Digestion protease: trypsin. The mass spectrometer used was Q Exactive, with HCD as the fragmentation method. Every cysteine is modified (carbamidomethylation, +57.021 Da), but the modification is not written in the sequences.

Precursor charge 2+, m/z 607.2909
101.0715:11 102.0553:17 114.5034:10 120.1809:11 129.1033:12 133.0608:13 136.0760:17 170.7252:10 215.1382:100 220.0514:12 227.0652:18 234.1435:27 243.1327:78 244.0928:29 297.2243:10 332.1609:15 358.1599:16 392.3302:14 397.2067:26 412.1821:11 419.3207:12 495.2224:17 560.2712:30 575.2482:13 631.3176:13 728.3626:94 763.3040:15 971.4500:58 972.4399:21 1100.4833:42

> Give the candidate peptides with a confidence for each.
1. IEDQPAYYSK [near certain]

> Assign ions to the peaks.
immonium Q (101.0715); immonium E (102.0553); y1-H2O (129.1033); immonium Y (136.0760); a2 (215.1382); y2 (234.1435); b2 (243.1327); DQ internal (244.0928); PAY internal (332.1609); b3 (358.1599); y3 (397.2067); DQPA internal (412.1821); PAYY internal (495.2224); y4 (560.2712); y5 (631.3176); y6 (728.3626); y8 (971.4500); y9 (1100.4833)

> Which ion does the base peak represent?
The ion a2 accounts for m/z 215.1382: the first 2 residues (IE), charge 1+, minus CO.

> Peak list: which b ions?
b2 and b3.

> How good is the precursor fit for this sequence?
A theoretical m/z of 607.2904 puts the error at +0.8 ppm.

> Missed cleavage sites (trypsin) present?
No missed cleavages.